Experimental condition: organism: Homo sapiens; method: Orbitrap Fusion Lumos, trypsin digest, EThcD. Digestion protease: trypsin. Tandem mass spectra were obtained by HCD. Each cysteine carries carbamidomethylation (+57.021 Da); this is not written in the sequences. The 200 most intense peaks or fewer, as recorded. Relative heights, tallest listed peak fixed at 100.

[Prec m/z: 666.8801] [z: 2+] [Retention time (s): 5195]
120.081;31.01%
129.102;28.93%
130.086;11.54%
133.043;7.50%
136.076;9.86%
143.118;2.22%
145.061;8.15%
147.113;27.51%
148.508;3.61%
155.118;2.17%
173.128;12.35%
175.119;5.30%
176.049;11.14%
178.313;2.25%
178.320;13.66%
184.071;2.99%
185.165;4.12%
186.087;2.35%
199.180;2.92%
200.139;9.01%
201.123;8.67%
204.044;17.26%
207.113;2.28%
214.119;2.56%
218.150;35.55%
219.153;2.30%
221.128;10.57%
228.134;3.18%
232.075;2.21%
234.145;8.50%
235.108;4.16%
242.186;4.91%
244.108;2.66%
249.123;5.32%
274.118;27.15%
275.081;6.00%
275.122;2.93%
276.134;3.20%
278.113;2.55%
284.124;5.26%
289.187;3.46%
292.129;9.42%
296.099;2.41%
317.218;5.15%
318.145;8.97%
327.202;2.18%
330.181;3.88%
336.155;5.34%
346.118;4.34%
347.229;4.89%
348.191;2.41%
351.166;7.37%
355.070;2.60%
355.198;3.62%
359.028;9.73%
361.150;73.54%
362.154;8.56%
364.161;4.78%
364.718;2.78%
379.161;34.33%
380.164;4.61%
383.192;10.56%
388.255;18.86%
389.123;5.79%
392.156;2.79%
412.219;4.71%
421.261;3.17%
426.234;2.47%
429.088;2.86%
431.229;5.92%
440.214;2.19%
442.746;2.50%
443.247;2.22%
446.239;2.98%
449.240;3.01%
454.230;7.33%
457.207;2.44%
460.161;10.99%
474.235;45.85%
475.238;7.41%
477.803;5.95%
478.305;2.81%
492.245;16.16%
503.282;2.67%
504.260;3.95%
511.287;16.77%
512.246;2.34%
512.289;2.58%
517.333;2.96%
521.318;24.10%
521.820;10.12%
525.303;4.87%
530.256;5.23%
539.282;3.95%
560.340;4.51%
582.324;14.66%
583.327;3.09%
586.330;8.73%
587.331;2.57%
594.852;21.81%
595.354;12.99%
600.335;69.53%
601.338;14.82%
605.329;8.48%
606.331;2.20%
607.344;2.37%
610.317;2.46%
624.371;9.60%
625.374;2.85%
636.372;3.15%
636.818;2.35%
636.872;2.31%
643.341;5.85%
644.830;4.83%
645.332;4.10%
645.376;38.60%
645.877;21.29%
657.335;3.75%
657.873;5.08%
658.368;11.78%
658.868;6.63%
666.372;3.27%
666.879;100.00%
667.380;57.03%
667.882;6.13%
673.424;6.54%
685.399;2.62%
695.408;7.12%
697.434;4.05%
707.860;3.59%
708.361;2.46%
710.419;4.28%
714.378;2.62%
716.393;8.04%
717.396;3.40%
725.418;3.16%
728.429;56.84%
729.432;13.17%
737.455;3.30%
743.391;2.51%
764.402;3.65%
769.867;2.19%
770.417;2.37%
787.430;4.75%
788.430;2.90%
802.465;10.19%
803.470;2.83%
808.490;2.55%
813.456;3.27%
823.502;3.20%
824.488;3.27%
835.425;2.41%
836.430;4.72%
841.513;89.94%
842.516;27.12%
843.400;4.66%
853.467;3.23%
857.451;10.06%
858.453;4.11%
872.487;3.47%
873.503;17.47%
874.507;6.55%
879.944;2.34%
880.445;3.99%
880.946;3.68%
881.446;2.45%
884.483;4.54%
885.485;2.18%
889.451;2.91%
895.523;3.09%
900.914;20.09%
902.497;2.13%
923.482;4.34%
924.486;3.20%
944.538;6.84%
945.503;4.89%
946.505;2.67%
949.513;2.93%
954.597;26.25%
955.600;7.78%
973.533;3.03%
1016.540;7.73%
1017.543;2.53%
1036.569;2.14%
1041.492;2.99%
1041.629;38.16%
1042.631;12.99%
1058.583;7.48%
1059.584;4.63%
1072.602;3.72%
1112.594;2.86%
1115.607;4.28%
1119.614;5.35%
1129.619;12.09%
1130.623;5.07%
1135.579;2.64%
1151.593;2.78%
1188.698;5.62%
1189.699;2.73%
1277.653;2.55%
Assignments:
ion	m/z
y1 +K	147.113
y2 +A	218.150
y3 +V	317.218
y4 +A	388.255
y5 +D	503.282
y6 +P	600.335
y7 +K	728.429
y7²⁺	364.718
y8 +I	841.513
y8²⁺	421.261
y9 +I	954.597
y9²⁺	477.803
y10 +S	1041.629
y10²⁺	521.318
y11 +F	1188.698
y11²⁺	594.852
b1 +[Carbamyl]-T	145.061
b2 +F	292.129
b3 +S	379.161
b4 +I	492.245
b5 +I	605.329
b8 +KPD	945.503
b9 +A	1016.540
b10 +V	1115.607
y1-H2O	129.102
y1-NH3	130.086
y2-H2O	200.139
y2-NH3	201.123
y6-H2O	582.324
y7-H2O	710.419
y8-H2O	823.502
y8-NH3	824.488
b2-H2O	274.118
b3-H2O	361.150
b4-H2O	474.235
b6-NH3	716.393
b7-NH3	813.456
a3	351.166
parent-H2O²⁺	657.873
parent-NH3²⁺	658.368
parent²⁺	666.879
internal FS-CO	207.113
internal FS	235.108
internal IK	242.186
internal PDA	284.124
internal FSI-H2O	330.181
internal FSI	348.191
internal PDAV	383.192
internal KPDA	412.219
internal PDAVA	454.230
immonium F	120.081
y2 M+1	219.153
b2-H2O M+1	275.122
b3-H2O M+1	362.154
b3 M+1	380.164
b4-H2O M+1	475.238
y9²⁺ M+1	478.305
y10²⁺ M+1	521.820
y6-H2O M+1	583.327
y11²⁺ M+1	595.354
y6 M+1	601.338
b5 M+1	606.331
parent-NH3²⁺ M+1	658.868
parent²⁺ M+1	667.380
parent²⁺ M+2	667.882
b6-NH3 M+1	717.396
y7 M+1	729.432
y8 M+1	842.516
b8 M+1	946.505
y9 M+1	955.600
b9 M+1	1017.543
y10 M+1	1042.631
y11 M+1	1189.699
Shortlist:
1. [Carbamyl]-TFSIIKPDAVAK, 90%
PTMs: carbamylation on the N-terminus
Calculated mass: 1331.7449 Da
Precursor mass error: +0.6 ppm
Intensity explained: 64%
Bond coverage: 11 of 11
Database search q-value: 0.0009
Residues whose order the peaks leave open: none